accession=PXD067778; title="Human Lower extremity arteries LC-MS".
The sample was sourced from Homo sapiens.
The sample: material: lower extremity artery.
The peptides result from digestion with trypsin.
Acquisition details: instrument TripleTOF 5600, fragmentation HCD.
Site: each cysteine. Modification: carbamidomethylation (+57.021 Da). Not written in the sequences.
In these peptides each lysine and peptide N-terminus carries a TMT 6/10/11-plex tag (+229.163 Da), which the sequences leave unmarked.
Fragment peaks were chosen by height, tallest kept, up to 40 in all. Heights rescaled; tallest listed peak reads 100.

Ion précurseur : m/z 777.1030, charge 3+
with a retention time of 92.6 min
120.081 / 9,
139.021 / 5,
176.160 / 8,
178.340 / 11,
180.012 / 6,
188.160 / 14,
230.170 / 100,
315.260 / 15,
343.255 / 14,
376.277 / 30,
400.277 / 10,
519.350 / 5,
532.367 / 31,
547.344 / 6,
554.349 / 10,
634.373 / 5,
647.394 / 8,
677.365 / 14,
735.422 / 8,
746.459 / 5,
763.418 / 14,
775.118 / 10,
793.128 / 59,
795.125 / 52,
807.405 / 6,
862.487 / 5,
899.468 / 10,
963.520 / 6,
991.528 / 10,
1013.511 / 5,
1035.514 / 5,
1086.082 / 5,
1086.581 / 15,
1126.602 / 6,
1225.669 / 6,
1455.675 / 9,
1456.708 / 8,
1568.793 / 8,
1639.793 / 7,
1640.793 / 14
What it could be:
1. LGFSEVELVQMVVDGVK, carrying a sodium ion in place of a proton (+21.982 Da) at an undetermined site (90%)
Protein match: Creatine kinase B-type (CKB, P12277) | Location: 342-358 | Organism: Homo sapiens
Ion assignments: 376.277 y1, 532.367 y3, 647.394 y4, 746.459 y5, 343.255 b1, 400.277 b2, 547.344 b3, 634.373 b4, 763.418 b5, 862.487 b6, 1013.511 b7, 1126.602 b8, 1225.669 b9, 315.260 a1, 519.350 a3, 735.422 a5, 120.081 Imm-F, 230.170 intact tag